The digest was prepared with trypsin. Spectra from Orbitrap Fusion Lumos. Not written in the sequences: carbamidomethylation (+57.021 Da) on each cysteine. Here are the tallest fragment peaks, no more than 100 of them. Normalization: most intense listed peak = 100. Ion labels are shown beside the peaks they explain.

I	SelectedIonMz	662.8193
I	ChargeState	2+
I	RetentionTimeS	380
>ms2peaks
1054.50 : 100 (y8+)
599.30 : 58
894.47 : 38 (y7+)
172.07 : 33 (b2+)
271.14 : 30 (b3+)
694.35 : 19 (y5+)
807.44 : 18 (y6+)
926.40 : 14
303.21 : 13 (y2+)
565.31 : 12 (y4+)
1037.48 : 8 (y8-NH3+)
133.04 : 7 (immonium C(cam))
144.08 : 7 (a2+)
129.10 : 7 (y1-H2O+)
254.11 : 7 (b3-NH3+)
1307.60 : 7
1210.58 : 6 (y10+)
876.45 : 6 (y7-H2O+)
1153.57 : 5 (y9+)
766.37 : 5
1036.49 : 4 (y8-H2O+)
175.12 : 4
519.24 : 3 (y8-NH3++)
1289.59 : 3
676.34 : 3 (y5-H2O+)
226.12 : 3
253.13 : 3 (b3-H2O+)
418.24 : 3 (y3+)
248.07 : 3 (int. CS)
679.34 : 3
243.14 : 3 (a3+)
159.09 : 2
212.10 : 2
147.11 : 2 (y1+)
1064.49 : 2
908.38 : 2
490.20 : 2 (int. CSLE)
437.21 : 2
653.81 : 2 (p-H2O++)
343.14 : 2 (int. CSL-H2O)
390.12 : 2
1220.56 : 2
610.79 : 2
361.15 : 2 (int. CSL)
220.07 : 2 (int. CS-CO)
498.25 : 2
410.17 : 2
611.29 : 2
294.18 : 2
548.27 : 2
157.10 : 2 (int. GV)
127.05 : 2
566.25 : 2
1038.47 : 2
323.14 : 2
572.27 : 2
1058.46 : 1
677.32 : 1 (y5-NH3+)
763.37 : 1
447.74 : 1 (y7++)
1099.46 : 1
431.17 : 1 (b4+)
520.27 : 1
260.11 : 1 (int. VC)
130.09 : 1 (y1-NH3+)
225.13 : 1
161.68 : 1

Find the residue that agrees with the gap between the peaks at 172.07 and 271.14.
Here the gap is 99.07, a match for valine (V) with its residue mass of 99.07.

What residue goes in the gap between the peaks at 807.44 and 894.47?
Measured gap 87.03 versus residue mass 87.03: a match to serine (S).

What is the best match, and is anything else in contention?
  NGVCSLEFDRK - very high, 99%